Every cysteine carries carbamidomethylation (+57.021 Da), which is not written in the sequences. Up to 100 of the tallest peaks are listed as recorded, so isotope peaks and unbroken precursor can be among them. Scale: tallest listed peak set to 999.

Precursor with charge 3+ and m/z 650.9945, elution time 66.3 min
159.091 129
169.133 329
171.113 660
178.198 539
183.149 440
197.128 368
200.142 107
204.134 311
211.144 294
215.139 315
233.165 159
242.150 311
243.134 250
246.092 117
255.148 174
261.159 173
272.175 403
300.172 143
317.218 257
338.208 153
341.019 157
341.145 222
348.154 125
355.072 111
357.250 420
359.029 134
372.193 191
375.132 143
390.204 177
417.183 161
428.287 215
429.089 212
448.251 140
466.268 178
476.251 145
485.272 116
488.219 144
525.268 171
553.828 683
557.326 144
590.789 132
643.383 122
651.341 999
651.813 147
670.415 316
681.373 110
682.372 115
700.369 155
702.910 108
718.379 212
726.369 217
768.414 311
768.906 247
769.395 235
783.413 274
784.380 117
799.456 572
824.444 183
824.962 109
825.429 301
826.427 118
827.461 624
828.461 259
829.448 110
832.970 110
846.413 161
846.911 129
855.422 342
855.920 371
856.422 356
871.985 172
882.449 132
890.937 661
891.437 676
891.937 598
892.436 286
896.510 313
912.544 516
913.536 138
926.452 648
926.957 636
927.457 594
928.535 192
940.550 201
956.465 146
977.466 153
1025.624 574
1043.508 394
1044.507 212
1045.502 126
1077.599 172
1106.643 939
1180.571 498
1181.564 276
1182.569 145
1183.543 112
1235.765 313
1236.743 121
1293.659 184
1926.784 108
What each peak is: [(204.134, "y2"), (317.218, "y3"), (448.251, "y4"), (726.369, "y6"), (825.429, "y7"), (956.465, "y8"), (1043.508, "y9"), (1180.571, "y10"), (590.789, "y10^2"), (1293.659, "y11"), (855.422, "y14^2"), (890.937, "y15^2"), (926.452, "y16^2"), (171.113, "b2"), (242.150, "b3"), (846.413, "y14-H2O^2"), (375.132, "ACE(me) internal"), (417.183, "CE(me)L internal"), (488.219, "ACE(me)L internal"), (826.427, "y7 13C"), (846.911, "y14-H2O^2 13C"), (855.920, "y14^2 13C"), (856.422, "y14^2 13C2"), (891.437, "y15^2 13C"), (891.937, "y15^2 13C2"), (892.436, "y15^2 13C3"), (926.957, "y16^2 13C"), (927.457, "y16^2 13C2"), (1044.507, "y9 13C"), (1045.502, "y9 13C2"), (1181.564, "y10 13C"), (1182.569, "y10 13C2")]
Peptide call: VAACE(me)LLHSMVMFMLGK (confidence 85%)
Modifications: methylation on E5; Chemical formula: C86H143N21O22S4; Monoisotopic mass: 1949.9599 Da; Mass error: +0.9 ppm; Cleavages seen: 12 of 16

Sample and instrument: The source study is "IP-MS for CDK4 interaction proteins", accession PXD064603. Taxon: Homo sapiens. Recorded for this sample: strain: HEK-293T; material: cells; genotype: Flag empty vector; treatment: anti-Flag immunoprecipitation; time: 48 h after transfection; extract: Flag M2-agarose pull-down, SDS-PAGE. Protease for the digest: trypsin. Precursors were fragmented using HCD; instrument: Orbitrap Fusion Lumos.